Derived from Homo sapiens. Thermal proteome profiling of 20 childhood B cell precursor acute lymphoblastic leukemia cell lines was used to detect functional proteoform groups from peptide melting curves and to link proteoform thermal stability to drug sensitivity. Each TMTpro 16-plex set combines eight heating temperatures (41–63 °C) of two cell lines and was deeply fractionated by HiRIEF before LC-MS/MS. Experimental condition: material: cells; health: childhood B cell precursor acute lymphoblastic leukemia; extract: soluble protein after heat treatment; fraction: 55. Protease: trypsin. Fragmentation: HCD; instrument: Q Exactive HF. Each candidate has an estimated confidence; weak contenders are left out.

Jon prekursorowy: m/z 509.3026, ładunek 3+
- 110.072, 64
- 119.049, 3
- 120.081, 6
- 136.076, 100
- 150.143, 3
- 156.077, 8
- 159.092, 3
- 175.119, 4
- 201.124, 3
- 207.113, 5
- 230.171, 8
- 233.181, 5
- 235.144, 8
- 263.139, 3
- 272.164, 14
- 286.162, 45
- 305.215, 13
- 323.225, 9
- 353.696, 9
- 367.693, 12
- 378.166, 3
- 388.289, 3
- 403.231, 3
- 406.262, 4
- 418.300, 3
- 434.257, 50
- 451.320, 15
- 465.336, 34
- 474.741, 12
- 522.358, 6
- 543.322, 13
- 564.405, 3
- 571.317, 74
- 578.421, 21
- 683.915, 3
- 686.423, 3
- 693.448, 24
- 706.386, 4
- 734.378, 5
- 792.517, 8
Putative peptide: no reliable match
Precursor neutral mass: 1524.886 Da